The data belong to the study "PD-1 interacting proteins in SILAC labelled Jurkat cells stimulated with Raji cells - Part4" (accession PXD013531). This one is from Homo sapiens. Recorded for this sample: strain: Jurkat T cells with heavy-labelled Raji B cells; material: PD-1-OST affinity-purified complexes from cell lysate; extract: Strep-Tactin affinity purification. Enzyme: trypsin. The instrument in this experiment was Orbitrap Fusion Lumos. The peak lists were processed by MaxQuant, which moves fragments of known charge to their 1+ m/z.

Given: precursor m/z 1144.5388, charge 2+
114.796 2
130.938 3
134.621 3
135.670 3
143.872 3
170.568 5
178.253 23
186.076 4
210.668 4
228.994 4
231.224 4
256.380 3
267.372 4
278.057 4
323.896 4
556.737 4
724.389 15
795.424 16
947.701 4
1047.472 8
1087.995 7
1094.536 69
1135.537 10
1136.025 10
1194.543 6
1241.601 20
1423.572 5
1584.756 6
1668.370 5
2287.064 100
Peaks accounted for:
* 724.389 = y6
* 795.424 = y7 +A
* 1094.536 = y10 +PSD
* 1241.601 = y11 +F
* 1584.756 = y14 +TNQ
* 1087.995 = y20++
* 1047.472 = b10
* 1194.543 = b11 +F
* 1135.537 = parent-H2O++
* 1136.025 = parent-NH3++
Ranked matches:
1) LPDGSSFTNQFPSDAPLEEAR[+10.0083] [0.90]
Chemical formula: C93[13C]6H148N22[15N]4O36
Calculated monoisotopic mass: 2287.0632 Da
Precursor error: -0.1 ppm
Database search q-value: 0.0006
Protein: UBX domain-containing protein 4 (UBXN4, Q92575)
Taxon: Homo sapiens